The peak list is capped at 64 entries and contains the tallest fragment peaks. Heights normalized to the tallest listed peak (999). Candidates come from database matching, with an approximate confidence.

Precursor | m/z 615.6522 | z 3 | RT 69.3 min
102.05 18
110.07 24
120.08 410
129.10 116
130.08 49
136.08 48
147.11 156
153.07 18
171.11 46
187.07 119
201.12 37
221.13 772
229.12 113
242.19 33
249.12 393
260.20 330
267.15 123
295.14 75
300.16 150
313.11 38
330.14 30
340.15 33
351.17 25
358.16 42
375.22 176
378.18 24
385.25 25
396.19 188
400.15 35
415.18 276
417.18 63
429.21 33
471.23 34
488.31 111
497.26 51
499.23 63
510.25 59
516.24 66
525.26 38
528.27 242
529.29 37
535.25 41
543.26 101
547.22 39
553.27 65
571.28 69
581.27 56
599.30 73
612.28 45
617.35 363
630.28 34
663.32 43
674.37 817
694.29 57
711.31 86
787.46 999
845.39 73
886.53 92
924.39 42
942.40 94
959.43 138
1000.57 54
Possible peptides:
  TFFFSTNNVIGEIDIK (prob. 99%)
Mods: none | Chemical formula: C86H129N19O26 | Precursor mass error: -0.5 ppm | Observed mass: 1843.935 Da
Peak assignments: y7 (787.46); y6 (674.37); a2 (221.13); Imm-F (120.08); b2 (249.12); y5 (617.35); y2 (260.20); int(GEID) (415.18); b3 (396.19); y3 (375.22); y1 (147.11); int(IGE) (300.16); b8 (959.43); int(FF-CO) (267.15); int(GE) (187.07); y1-H2O (129.10); int(ID) (229.12); y4 (488.31); b4 (543.26); b8-NH3 (942.40); y8 (886.53); int(FF) (295.14); b7 (845.39); int(STNN) (417.18); y9 (1000.57); int(IG) (171.11); b5-H2O (612.28); int(EID) (358.16); int(ID-CO) (201.12); y2-H2O (242.19); int(EID-H2O) (340.15); int(TNNV) (429.21); int(TNN) (330.14); b3-H2O (378.18)

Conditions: enzyme=trypsin.